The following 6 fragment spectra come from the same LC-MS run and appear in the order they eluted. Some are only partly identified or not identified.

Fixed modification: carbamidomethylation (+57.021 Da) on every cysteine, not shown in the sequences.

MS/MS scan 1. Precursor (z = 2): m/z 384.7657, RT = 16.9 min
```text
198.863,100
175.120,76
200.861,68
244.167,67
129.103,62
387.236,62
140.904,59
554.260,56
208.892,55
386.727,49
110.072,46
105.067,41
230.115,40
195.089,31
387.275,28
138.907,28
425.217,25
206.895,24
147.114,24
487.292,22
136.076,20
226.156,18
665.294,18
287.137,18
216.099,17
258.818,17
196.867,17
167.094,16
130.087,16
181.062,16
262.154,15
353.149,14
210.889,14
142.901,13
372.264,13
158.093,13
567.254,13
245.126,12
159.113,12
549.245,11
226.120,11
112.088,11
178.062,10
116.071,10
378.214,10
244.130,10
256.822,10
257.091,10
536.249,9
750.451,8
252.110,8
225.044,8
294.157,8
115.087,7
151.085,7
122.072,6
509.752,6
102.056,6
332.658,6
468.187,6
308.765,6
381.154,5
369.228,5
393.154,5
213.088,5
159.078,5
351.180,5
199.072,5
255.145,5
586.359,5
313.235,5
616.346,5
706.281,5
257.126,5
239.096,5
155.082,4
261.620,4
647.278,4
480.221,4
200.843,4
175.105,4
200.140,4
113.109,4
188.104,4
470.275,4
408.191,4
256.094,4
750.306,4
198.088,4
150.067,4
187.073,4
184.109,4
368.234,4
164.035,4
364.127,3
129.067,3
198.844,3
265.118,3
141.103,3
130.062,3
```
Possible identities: unknown

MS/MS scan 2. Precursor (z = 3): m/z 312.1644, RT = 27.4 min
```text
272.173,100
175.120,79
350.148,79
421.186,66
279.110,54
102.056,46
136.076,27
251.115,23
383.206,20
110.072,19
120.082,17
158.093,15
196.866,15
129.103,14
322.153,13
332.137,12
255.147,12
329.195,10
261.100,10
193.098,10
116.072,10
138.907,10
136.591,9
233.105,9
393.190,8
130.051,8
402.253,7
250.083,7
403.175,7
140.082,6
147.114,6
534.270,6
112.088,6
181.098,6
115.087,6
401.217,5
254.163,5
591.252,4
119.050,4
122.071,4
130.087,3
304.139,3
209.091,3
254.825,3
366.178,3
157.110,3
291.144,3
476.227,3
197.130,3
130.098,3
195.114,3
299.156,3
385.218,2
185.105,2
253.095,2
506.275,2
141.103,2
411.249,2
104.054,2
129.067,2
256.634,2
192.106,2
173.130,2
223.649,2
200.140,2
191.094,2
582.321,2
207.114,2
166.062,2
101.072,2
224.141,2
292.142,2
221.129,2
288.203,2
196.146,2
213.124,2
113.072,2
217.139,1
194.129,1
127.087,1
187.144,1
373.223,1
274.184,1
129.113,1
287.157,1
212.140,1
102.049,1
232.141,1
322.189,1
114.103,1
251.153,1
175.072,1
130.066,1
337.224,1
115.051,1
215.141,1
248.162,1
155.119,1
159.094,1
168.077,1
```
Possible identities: not identified

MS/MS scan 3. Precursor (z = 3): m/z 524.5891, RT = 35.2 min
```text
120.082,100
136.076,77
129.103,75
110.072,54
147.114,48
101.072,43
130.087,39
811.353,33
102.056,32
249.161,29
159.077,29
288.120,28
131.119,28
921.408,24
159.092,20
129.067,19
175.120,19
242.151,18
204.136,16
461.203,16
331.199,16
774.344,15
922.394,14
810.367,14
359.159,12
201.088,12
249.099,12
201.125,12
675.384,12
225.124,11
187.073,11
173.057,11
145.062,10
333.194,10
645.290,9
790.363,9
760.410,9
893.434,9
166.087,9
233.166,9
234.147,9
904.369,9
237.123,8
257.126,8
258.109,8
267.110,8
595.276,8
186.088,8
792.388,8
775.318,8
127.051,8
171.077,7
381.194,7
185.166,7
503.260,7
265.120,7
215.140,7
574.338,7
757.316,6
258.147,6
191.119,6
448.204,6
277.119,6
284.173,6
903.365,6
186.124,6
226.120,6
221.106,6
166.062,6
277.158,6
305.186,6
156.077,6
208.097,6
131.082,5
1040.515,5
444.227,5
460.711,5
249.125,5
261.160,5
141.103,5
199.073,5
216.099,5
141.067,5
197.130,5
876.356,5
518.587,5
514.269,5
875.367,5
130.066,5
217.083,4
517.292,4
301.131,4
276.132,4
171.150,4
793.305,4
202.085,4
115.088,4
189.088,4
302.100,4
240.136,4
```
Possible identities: {"DGEDKTNHTIQWK": 0.90}
Peak identities: 147.11 = y1 +K, 333.19 = y2 +W, 574.34 = y4 +IQ, 675.38 = y5 +T, 514.27 = y8++ +TNH, 173.06 = b2 +DG, 302.10 = b3 +E, 129.10 = y1-H2O, 130.09 = y1-NH3, 444.23 = y3-NH3, 145.06 = a2, 518.59 = parent-H2O+++, 101.07 = immonium Q, 102.06 = immonium E, 110.07 = immonium H, 159.09 = immonium W

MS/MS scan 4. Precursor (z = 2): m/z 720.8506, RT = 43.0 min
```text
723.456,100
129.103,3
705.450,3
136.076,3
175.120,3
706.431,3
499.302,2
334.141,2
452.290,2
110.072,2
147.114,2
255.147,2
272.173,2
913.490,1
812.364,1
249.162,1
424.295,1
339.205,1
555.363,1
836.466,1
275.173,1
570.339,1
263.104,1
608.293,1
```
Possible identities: unidentified

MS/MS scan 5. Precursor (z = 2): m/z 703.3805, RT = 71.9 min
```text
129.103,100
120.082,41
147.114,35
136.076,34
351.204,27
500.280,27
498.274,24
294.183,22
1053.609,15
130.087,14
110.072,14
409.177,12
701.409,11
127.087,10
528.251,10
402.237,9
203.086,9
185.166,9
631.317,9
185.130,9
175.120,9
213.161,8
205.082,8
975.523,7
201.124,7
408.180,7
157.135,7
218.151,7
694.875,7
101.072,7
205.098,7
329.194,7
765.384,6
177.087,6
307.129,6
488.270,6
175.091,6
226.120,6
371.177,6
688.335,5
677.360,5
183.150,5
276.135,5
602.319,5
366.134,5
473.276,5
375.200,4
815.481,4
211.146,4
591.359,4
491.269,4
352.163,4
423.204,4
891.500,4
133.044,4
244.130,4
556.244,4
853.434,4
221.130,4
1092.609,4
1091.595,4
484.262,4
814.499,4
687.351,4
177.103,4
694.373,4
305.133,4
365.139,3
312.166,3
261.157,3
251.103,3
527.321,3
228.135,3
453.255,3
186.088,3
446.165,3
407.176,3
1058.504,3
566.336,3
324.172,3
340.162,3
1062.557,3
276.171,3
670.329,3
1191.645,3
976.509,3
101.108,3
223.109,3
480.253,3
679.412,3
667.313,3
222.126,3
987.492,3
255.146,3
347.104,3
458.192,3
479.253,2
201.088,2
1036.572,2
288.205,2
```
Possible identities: {"QGYDKLPICIAK": 0.65, "something unlisted": 0.35}
Peak identities: 147.11 = y1 +K, 218.15 = y2 +A, 491.27 = y4 +CI, 701.41 = y6 +PI, 351.20 = y6++, 814.50 = y7 +L, 186.09 = b2 +QG, 129.10 = y1-H2O, 130.09 = y1-NH3, 201.12 = y2-NH3, 602.32 = y10-NH3++, 446.17 = b4-H2O, 687.35 = b6-H2O, 688.34 = b6-NH3, 1058.50 = b9-NH3, 101.07 = a1, 694.37 = parent-H2O++, 694.88 = parent-NH3++, 371.18 = PIC internal, 484.26 = LPIC internal, 101.11 = immonium K, 133.04 = immonium C(cam), 136.08 = immonium Y

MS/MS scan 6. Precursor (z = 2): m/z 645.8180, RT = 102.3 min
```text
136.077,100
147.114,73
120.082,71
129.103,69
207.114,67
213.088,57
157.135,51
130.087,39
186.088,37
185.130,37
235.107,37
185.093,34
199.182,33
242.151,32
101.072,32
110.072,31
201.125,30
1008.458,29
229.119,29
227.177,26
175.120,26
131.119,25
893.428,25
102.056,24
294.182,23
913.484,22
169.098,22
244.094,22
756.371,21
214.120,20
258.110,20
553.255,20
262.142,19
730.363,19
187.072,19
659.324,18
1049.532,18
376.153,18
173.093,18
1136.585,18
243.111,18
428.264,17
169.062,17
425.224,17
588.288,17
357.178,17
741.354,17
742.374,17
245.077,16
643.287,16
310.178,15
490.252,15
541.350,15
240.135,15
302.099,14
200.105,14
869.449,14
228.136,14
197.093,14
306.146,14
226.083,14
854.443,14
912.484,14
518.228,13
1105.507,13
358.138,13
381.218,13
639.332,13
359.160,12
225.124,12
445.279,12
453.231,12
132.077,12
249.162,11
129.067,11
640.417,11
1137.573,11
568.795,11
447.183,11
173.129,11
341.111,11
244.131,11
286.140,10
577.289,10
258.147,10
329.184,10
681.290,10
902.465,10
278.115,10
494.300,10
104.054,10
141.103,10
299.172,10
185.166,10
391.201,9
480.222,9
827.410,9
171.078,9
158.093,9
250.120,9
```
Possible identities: none found

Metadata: Derived from Candida albicans. The sample: material: isolated mitochondria; extract: FASP trypsin digest. Enzyme used for proteolysis: trypsin. The spectra come from LTQ Orbitrap Elite, and fragmentation was by HCD.